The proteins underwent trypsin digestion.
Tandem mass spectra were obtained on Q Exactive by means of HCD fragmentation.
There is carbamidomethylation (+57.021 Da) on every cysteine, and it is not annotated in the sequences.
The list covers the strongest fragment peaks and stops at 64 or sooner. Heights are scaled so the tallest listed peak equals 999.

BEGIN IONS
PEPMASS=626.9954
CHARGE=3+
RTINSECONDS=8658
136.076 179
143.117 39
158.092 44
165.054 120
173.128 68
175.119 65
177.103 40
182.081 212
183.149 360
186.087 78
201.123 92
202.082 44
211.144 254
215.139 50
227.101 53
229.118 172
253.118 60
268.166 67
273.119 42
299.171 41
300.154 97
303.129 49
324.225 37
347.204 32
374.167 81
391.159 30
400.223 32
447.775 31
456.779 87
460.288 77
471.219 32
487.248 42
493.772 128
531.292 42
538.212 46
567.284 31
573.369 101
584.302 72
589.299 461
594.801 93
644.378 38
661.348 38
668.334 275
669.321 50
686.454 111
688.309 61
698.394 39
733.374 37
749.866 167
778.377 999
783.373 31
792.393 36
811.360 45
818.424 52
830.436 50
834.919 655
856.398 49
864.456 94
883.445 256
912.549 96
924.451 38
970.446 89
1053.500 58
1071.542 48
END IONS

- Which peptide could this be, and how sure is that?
  - LPLGYFSDRPVGEVSSR (secure)

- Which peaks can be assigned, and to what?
  778.377 = y14(2+), 834.919 = y15(2+), 589.299 = y16(3+), 183.149 = a2, 668.334 = y12(2+), 883.445 = y16(2+), 211.144 = b2, 136.076 = Imm-Y, 229.118 = int(EV), 749.866 = y13(2+), 493.772 = y9(2+), 594.801 = y11(2+), 201.123 = int(EV-CO), 268.166 = int(PLG), 175.119 = y1, 830.436 = y8, 158.092 = y1-NH3, 324.225 = b3